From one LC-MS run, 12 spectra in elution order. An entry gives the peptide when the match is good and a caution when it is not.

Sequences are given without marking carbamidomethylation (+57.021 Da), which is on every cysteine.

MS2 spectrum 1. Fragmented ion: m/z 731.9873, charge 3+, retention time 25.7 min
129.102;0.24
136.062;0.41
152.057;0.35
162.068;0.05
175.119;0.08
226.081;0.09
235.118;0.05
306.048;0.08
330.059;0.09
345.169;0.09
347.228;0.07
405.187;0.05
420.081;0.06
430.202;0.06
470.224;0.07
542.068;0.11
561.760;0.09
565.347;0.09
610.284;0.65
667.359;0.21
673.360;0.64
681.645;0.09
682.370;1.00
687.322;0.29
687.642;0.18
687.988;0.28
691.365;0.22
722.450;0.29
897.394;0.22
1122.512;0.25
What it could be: {"QS(ph)EKPHSTPPQSCTSDLSK": "35%", "QSEKPHST(ph)PPQSCTSDLSK": "25%", "QSEKPHS(ph)TPPQSCTSDLSK": "25%"}
Protein: Msx2-interacting protein (SPEN, Q96T58); Observed mass: 2192.940 Da
Ion assignments (best match): 347.228 is y3+, 897.394 is y8+, 1122.512 is y10+, 561.760 is y10++, 610.284 is y11++, 129.102 is y1-H2O+, 345.169 is b6-H3PO4++

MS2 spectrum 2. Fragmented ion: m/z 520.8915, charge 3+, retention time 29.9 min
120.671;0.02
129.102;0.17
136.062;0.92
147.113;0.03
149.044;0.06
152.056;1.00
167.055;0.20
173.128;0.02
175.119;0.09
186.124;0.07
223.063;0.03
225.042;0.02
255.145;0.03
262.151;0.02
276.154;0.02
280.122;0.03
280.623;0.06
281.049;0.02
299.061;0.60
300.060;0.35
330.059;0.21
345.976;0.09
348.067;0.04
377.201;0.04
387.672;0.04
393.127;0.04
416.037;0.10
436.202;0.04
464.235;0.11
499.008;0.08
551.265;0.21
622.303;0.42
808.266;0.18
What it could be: {"KGS(ph)PCDTLASSTEK": "95%"}
Chemical formula: C59H102N17O28PS; Monoisotopic mass: 1559.6539 Da; Mass error: -0.8 ppm; Protein: Nuclear receptor coactivator 1 (NCOA1, Q15788); Observed mass: 1559.653 Da
Ion assignments: 147.113 is y1+, 276.154 is y2+, 377.201 is y3+, 464.235 is y4+, 551.265 is y5+, 622.303 is y6+, 186.124 is b2+, 129.102 is y1-H2O+, 255.145 is b3-H3PO4+, 808.266 is b7-H2O+

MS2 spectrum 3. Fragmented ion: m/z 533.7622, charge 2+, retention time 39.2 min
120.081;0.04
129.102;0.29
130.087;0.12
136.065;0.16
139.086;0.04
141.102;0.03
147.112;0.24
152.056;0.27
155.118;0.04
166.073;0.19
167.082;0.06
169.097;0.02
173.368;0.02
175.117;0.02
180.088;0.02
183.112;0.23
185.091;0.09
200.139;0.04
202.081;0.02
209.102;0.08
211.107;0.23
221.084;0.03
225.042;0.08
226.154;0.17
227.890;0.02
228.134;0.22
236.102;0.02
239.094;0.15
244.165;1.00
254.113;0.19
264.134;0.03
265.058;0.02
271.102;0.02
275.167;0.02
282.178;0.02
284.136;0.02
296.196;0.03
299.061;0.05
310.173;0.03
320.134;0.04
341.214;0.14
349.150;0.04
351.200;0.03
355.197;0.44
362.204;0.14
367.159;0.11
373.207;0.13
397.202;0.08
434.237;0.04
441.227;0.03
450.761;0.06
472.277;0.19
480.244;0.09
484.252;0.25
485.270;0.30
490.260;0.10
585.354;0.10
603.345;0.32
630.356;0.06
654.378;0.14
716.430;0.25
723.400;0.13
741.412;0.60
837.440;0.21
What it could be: {"LNSS(ph)IVEPK": "85%", "LNS(ph)SIVEPK": "15%"}
Chemical formula: C43H76N11O18P; Monoisotopic mass: 1065.5107 Da; Mass error: -0.8 ppm; Protein: Nuclear factor NF-kappa-B p100 subunit (NFKB2, Q00653); Observed mass: 1065.510 Da
Ion assignments (best match): 147.112 is y1+, 244.165 is y2+, 373.207 is y3+, 472.277 is y4+, 585.354 is y5+, 228.134 is b2+, 129.102 is y1-H2O+, 130.087 is y1-NH3+, 226.154 is y2-H2O+, 355.197 is y3-H2O+, 654.378 is y6-H3PO4+, 741.412 is y7-H3PO4+, 211.107 is b2-NH3+, 200.139 is a2+, 202.081 is internal NS

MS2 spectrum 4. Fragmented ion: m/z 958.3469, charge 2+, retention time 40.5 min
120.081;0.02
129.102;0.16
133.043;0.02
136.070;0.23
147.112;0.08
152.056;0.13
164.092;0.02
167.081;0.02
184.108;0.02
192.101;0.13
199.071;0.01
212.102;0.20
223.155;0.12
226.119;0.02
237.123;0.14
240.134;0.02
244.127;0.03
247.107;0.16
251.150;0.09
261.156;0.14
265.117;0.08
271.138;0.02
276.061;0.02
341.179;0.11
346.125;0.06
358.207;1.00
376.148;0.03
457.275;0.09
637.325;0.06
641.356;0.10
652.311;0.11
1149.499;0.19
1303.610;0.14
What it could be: {"YTEDCFS(ph)DSNCVPNK": "45%", "YTEDCFSDS(ph)NCVPNK": "40%"}
Protein: Zinc finger protein 644 (ZNF644, Q9H582); Observed mass: 1914.679 Da
Ion assignments (best match): 147.112 is y1+, 261.156 is y2+, 358.207 is y3+, 457.275 is y4+, 265.117 is b2+, 129.102 is y1-H2O+, 244.127 is y2-NH3+, 341.179 is y3-NH3+, 1149.499 is y10-H3PO4+, 247.107 is b2-H2O+, 376.148 is b3-H2O+, 237.123 is a2+, 184.108 is internal PN-CO, 212.102 is internal PN, 276.061 is internal DC, 346.125 is internal TED, 120.081 is Imm-F, 133.043 is Imm-C(cam)

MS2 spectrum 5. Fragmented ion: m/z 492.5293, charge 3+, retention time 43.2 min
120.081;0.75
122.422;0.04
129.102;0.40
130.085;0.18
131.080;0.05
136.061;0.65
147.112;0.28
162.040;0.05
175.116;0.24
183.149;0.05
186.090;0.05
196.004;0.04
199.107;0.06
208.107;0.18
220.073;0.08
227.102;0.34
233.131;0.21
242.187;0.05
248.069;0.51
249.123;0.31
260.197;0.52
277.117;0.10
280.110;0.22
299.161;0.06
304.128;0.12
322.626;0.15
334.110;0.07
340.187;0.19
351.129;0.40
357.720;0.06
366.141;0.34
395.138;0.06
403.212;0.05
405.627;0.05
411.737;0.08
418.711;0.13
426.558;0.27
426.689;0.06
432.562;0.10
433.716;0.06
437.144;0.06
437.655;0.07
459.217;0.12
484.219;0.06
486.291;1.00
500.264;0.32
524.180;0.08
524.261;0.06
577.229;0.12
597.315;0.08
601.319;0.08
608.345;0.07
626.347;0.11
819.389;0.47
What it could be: {"SCFESS(ph)PDPELK": "75%", "SCFES(ph)SPDPELK": "25%"}
Protein: Serine/arginine repetitive matrix protein 2 (SRRM2, Q9UQ35); Observed mass: 1474.566 Da
Ion assignments (best match): 147.112 is y1+, 260.197 is y2+, 486.291 is y4+, 601.319 is y5+, 248.069 is b2+, 395.138 is b3+, 524.180 is b4+, 129.102 is y1-H2O+, 130.085 is y1-NH3+, 242.187 is y2-H2O+, 220.073 is a2+, 340.187 is internal PEL, 120.081 is Imm-F

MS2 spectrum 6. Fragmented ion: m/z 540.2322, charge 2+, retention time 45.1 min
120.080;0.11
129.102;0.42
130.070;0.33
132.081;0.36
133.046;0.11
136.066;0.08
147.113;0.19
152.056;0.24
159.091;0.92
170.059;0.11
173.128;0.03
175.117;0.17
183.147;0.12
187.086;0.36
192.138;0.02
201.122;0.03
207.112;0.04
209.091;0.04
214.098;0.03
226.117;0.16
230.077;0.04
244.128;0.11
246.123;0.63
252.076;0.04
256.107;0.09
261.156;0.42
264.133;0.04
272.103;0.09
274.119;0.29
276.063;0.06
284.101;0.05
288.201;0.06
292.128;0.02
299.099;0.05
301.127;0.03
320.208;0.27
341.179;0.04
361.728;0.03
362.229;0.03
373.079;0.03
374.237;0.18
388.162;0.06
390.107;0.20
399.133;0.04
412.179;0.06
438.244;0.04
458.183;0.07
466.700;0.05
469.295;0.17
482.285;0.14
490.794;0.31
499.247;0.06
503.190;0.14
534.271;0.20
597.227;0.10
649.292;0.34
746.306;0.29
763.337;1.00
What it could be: {"WNSDECLR": "90%"}
Chemical formula: C44H66N14O16S; Monoisotopic mass: 1078.4502 Da; Mass error: -0.3 ppm; Protein: Bone morphogenetic protein receptor type-1A (BMPR1A, P36894); Observed mass: 1078.450 Da
Ion assignments: 175.117 is y1+, 288.201 is y2+, 301.127 is b2+, 388.162 is b3+, 503.190 is b4+, 284.101 is b2-NH3+, 159.091 is Imm-W

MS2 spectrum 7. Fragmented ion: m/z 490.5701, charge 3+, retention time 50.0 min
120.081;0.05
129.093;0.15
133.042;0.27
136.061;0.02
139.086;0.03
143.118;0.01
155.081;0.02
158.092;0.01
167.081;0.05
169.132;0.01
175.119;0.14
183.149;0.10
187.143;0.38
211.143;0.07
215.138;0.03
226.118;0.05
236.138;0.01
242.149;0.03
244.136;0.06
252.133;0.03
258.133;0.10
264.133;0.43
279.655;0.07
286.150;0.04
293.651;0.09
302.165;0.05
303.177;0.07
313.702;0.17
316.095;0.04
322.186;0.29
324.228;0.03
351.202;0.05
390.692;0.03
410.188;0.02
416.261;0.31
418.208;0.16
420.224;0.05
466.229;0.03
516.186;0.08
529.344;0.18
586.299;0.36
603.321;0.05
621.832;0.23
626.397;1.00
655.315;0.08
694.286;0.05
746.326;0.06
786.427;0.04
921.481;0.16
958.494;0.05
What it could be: {"S(ph)PPPGPACPLLQR": "99%"}
Chemical formula: C61H101N18O20PS; Monoisotopic mass: 1468.6898 Da; Mass error: -0.9 ppm; Protein: Rho GTPase-activating protein 9 (ARHGAP9, Q9BRR9); Observed mass: 1468.688 Da
Ion assignments: 175.119 is y1+, 303.177 is y2+, 416.261 is y3+, 529.344 is y4+, 626.397 is y5+, 313.702 is y5++, 786.427 is y6+, 603.321 is y11++, 516.186 is b5+, 158.092 is y1-NH3+, 286.150 is y2-NH3+, 167.081 is b2-H3PO4+, 264.133 is b3-H3PO4+, 418.208 is b5-H3PO4+, 586.299 is b7-H3PO4+, 746.326 is b8-H3PO4+, 155.081 is internal PG, 183.149 is internal PL-CO, 211.143 is internal PL, 226.118 is internal GPA, 242.149 is internal LQ, 252.133 is internal PPG, 324.228 is internal PLL, 420.224 is internal PPGPA, 133.042 is Imm-C(cam)

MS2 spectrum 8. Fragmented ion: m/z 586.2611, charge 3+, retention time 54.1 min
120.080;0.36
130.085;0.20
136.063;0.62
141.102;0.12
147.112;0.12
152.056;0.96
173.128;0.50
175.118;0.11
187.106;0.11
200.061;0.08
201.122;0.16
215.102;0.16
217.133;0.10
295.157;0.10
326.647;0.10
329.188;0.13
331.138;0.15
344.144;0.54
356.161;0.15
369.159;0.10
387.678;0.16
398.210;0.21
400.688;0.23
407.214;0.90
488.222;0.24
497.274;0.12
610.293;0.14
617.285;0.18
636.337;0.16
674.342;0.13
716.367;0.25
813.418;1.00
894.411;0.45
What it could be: {"IPAS(ph)QTS(ph)VPFDHLGK": "25%", "IPAS(ph)QT(ph)SVPFDHLGK": "25%", "IPASQT(ph)S(ph)VPFDHLGK": "10%"}
Observed mass: 1755.761 Da
Ion assignments (best match): 147.112 is y1+, 716.367 is y6+, 813.418 is y7+, 407.214 is y7++, 130.085 is y1-NH3+, 187.106 is y2-NH3+, 398.210 is y7-H2O++, 120.080 is Imm-F

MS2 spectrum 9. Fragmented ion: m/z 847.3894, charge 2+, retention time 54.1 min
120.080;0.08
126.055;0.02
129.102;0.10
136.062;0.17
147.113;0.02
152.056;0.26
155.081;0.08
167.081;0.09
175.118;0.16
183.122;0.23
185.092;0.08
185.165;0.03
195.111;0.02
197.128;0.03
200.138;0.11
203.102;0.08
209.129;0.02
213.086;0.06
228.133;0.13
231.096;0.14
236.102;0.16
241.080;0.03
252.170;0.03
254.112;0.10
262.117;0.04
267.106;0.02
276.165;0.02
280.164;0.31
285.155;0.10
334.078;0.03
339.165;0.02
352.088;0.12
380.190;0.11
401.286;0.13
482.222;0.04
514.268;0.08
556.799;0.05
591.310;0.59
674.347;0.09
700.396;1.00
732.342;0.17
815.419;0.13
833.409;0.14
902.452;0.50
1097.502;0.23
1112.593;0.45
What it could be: {"TEPSS(ph)PLSDPSDIIR": "95%"}
Chemical formula: C68H113N18O30P; Monoisotopic mass: 1692.7608 Da; Mass error: +2.1 ppm; Protein: Zinc finger and BTB domain-containing protein 21 (ZBTB21, Q9ULJ3); Observed mass: 1692.764 Da
Ion assignments: 175.118 is y1+, 401.286 is y3+, 700.396 is y6+, 815.419 is y7+, 902.452 is y8+, 1112.593 is y10+, 556.799 is y10++, 732.342 is y13++, 231.096 is b2+, 591.310 is y11-H3PO4++, 213.086 is b2-H2O+, 203.102 is a2+, 167.081 is internal PS-H2O, 185.092 is internal PS, 334.078 is internal PSS(ph)-H2O, 352.088 is internal PSS(ph)

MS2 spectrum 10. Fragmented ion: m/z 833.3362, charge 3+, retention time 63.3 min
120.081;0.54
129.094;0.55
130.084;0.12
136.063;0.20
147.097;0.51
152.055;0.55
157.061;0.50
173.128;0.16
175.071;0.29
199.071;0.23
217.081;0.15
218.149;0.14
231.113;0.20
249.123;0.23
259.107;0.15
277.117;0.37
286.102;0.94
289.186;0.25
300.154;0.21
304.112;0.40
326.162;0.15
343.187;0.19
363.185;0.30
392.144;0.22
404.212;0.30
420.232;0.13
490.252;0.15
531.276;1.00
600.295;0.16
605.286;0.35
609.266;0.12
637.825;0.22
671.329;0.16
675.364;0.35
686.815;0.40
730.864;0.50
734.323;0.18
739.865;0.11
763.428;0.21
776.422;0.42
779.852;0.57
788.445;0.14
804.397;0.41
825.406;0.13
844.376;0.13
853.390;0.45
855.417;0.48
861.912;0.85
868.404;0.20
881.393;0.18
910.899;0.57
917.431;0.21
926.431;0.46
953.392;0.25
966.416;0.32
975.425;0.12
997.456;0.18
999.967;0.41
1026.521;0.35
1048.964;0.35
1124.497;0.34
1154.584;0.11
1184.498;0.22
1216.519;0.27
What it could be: {"SSEFEDFWRPPS(ph)PSAS(ph)PASEK": "98%"}
Chemical formula: C104H150N26O42P2; Monoisotopic mass: 2496.9876 Da; Mass error: -0.3 ppm; Protein: Zinc finger protein Gfi-1 (GFI1, Q99684); Observed mass: 2496.987 Da
Ion assignments: 363.185 is y3+, 531.276 is y5+, 953.392 is y9+, 175.071 is b2+, 304.112 is b3+, 1184.498 is b9+, 130.084 is y1-NH3+, 600.295 is y6-H3PO4+, 671.329 is y7-H3PO4+, 855.417 is y9-H3PO4+, 1216.519 is y12-H3PO4+, 686.815 is y13-H3PO4++, 779.852 is y14-H3PO4++, 853.390 is y15-H3PO4++, 910.899 is y16-H3PO4++, 975.425 is y17-H3PO4++, 1048.964 is y18-H3PO4++, 157.061 is b2-H2O+, 286.102 is b3-H2O+, 199.071 is internal SE-H2O, 217.081 is internal SE, 249.123 is internal EF-CO, 259.107 is internal EF-H2O, 277.117 is internal EF, 343.187 is internal WR, 392.144 is internal FED, 490.252 is internal FWR, 120.081 is Imm-F

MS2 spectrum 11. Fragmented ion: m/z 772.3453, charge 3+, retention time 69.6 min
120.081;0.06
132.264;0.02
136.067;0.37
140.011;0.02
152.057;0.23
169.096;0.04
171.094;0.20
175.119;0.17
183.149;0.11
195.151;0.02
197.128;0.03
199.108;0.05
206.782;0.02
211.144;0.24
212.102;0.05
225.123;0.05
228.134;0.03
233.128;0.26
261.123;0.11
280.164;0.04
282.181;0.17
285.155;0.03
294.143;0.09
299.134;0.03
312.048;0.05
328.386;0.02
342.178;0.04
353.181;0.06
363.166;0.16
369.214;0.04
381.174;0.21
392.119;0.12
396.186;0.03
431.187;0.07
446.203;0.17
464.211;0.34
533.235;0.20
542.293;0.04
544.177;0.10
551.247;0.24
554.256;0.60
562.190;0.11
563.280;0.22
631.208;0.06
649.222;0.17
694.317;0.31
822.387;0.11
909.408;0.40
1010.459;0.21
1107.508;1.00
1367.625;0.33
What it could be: {"(pyro)-QLS(ph)STSPLAPYPTSQMVSSDR": "90%", "(pyro)-QLSS(ph)TSPLAPYPTSQMVSSDR": "5%"}
Chemical formula: C95H152N25O38PS; Monoisotopic mass: 2314.0188 Da; Mass error: -2.1 ppm; Protein: CREB-regulated transcription coactivator 3 (CRTC3, Q6UUV7); Observed mass: 2314.014 Da
Ion assignments (best match): 175.119 is y1+, 464.211 is y4+, 563.280 is y5+, 694.317 is y6+, 822.387 is y7+, 909.408 is y8+, 1010.459 is y9+, 1107.508 is y10+, 554.256 is y10++, 1367.625 is y12+, 225.123 is b2+, 392.119 is b3+, 446.203 is y4-H2O+, 294.143 is b3-H3PO4+, 381.174 is b4-H3PO4+, 562.190 is b5-H2O+, 649.222 is b6-H2O+, 197.128 is a2+, 169.096 is internal AP, 183.149 is internal PL-CO, 199.108 is internal PT, 211.144 is internal PL, 233.128 is internal PY-CO, 261.123 is internal PY, 282.181 is internal PLA, 369.214 is internal SPLA, 542.293 is internal PLAPY

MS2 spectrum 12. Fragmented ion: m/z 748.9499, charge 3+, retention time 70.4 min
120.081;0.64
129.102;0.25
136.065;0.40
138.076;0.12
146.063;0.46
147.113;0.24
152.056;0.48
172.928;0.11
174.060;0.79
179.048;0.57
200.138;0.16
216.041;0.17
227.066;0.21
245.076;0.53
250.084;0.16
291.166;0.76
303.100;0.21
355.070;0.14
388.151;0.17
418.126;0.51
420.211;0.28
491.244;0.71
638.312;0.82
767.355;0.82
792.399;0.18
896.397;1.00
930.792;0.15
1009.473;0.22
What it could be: {"(ac)-MEDMNEYS(ph)NIEEFAEGSK": "80%", "(ac)-MEDMNEY(ph)SNIEEFAEGSK": "20%"}
Protein: Heterogeneous nuclear ribonucleoprotein D-like (HNRNPDL, O14979); Observed mass: 2243.828 Da
Ion assignments (best match): 147.113 is y1+, 291.166 is y3+, 420.211 is y4+, 491.244 is y5+, 638.312 is y6+, 767.355 is y7+, 896.397 is y8+, 1009.473 is y9+, 174.060 is b1+, 303.100 is b2+, 418.126 is b3+, 129.102 is y1-H2O+, 146.063 is a1+, 227.066 is internal ED-H2O, 245.076 is internal ED, 120.081 is Imm-F

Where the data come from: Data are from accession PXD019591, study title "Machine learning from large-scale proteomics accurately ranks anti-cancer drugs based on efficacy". organism=Homo sapiens. Proteomic and phosphoproteomic profiling of a panel of AML, esophageal and hepatocellular carcinoma cell lines, each grown in three independent cultures, to train a machine learning model that ranks anti-cancer drugs by efficacy. Runs are basal profiles without drug treatment. Urea lysis, trypsin digestion, Oasis HLB desalting, TiO2 phosphopeptide enrichment; LC-MS/MS on Dionex UltiMate 3000 with Q Exactive Plus, 60 min gradient, data-dependent HCD acquisition. The sample: material: cancer cell line. Digested with trypsin. Tandem mass spectra were obtained on Q Exactive Plus.